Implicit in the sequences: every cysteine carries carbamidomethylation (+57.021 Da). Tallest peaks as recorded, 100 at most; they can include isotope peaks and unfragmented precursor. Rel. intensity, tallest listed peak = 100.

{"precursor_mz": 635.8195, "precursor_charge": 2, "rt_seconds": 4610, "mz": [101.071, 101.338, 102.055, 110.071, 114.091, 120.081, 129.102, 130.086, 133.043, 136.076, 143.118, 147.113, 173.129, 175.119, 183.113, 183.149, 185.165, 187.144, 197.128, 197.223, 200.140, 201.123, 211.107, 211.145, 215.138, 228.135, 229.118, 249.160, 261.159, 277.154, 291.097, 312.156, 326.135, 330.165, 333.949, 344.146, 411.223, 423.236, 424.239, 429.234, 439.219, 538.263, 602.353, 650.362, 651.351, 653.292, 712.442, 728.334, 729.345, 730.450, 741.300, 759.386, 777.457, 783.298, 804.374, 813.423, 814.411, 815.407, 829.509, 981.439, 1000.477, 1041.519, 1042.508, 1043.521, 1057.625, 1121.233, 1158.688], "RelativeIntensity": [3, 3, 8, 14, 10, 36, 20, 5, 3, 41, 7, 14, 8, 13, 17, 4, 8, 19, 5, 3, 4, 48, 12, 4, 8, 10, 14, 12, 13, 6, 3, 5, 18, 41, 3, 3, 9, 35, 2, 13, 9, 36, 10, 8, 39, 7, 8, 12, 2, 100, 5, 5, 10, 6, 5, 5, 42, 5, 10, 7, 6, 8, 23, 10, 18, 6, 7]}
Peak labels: a2 at 201.123, y6 at 814.411, imm Y at 136.076, y5 at 651.351, y4 at 538.263, imm F at 120.081, y3 at 423.236, b3-H2O at 326.135, b2 at 229.118, y1 at 175.119, b2-H2O at 211.107, int(LY-CO) at 249.160, b4-H2O at 439.219, a1 at 102.055, int(LY) at 277.154, y6 M+1 at 815.407, b3 at 344.146, y3 M+1 at 424.239
Peptide matches:
1. EVDLYLN(deam)FTR [99%]
PTMs: deamidation on N7; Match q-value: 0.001; Taxon: Drosophila melanogaster; Measured neutral mass: 1269.624 Da; Residues whose order the peaks leave open: E1-V2, F8-T9

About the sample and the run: The specimen is from Drosophila melanogaster. Sample conditions: strain: w1118; material: sperm from seminal vesicles; time: 7 days old; medium: cornmeal medium. Digested with trypsin. The mass spectrometer was Q Exactive.